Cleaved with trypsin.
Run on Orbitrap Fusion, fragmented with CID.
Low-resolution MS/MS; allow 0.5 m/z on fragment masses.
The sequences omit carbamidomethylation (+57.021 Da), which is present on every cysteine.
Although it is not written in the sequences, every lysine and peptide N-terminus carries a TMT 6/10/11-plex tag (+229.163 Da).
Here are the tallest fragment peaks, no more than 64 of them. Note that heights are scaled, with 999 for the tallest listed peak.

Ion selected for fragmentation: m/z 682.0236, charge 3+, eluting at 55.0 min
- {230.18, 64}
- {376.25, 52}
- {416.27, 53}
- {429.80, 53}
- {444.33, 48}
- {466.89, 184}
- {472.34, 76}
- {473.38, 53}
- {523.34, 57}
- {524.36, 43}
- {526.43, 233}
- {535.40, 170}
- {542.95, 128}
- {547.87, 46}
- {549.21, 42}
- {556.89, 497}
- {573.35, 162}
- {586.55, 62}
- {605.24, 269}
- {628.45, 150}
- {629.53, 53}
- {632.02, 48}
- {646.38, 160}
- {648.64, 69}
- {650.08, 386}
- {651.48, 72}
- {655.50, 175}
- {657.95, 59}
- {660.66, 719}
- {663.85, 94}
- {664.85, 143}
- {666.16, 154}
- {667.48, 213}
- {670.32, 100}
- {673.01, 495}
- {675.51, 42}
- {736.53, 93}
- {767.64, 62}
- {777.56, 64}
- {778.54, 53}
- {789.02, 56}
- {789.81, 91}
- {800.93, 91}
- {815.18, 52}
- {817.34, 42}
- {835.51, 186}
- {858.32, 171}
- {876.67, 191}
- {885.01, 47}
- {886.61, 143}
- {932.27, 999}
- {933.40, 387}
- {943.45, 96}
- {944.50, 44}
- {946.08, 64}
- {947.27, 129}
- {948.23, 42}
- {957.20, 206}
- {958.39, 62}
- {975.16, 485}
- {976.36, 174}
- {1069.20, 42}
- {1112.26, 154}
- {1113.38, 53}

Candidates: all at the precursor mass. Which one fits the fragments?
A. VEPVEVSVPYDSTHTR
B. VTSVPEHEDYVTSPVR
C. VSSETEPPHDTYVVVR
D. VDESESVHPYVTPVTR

The peptide is VDESESVHPYVTPVTR (D). How many b and y ions does each candidate match? 3 for A, 4 for B, 7 for C and 20 for D.

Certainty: very high, 99%
Peak annotations: a_2 416.27; b_2 444.33; y_8++ 466.89; y_4 472.34; y_9-H2O++ 526.43; y_9++ 535.40; b_8++ 556.89; y_5 or b_3 573.35; b_9++ 605.24; y_11++ 628.45; y_6-NH3 655.50; b_4 660.66; y_13++ or b_11++ 736.53; y_14++ 800.93; y_7 835.51; y_15++ or b_6-H2O 858.32; b_14++ 885.01; y_8 932.27; y_8 isotope 933.40